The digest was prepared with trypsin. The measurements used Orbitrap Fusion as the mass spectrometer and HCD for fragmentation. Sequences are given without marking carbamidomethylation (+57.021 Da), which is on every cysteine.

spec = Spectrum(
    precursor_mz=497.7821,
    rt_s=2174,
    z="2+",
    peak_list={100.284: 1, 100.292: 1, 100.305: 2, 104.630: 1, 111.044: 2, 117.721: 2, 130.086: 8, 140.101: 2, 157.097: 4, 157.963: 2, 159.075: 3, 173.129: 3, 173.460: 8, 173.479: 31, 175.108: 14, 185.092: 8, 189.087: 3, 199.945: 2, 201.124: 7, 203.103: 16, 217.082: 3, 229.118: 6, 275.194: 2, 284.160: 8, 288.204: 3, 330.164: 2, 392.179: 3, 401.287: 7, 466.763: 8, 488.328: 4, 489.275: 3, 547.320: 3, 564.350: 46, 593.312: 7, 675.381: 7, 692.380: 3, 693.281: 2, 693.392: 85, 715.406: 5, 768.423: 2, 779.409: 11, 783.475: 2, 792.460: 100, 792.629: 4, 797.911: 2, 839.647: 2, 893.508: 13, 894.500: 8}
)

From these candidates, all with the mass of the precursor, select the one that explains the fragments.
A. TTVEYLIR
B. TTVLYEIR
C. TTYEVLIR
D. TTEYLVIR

Option A.

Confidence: 99%
Identified fragments:
- 288.204: y2
- 401.287: y3
- 564.350: y4
- 693.392: y5
- 792.460: y6
- 893.508: y7
- 203.103: b2
- 547.320: y4-NH3
- 675.381: y5-H2O
- 185.092: b2-H2O
- 284.160: b3-H2O
- 175.108: a2
- 173.129: int(TV-CO)
- 201.124: int(TV)
- 229.118: int(VE)
- 330.164: int(TVE)
- 392.179: int(VEY)